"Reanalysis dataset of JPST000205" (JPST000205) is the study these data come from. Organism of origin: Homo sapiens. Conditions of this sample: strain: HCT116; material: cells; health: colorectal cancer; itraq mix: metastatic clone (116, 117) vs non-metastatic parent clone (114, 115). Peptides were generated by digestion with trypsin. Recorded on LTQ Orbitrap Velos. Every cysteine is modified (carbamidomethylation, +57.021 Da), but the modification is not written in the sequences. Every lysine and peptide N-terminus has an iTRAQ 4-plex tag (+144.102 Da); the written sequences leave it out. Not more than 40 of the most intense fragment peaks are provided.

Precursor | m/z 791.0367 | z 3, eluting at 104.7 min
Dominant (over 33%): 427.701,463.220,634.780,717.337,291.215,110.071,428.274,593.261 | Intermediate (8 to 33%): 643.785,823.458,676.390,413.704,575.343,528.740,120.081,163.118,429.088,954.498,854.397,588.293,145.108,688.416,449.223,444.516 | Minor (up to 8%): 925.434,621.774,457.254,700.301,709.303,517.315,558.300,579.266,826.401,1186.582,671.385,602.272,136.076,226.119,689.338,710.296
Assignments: imm. H at 110.071, imm. F at 120.081, intact tag at 145.108, y1 at 291.215, b6(2+) at 427.701, y2 at 428.274, b3 at 457.254, b7(2+) at 463.220, b8(2+) at 528.740, y3 at 575.343, b4 at 588.293, b9(2+) at 593.261, b10-18(2+) at 634.780, b10(2+) at 643.785, y4 at 676.390, a5 at 689.338, b11(2+) at 709.303, b5 at 717.337, y5 at 823.458, a6 at 826.401, b6 at 854.397, b7 at 925.434, y6 at 954.498, y8 at 1186.582
ID: PSQMEHAMETMMFTFHK
Chance of being right: 99%
Chemical formula: C98[13C]6H159N25[15N]2O28S4
Calculated mass: 2370.0873 Da
Precursor error: +0.4 ppm
Backbone bonds with an ion: 14 of 16
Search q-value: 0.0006
Species: Homo sapiens
Neutral mass: 2370.088 Da
Order taken from the database: P1-Q3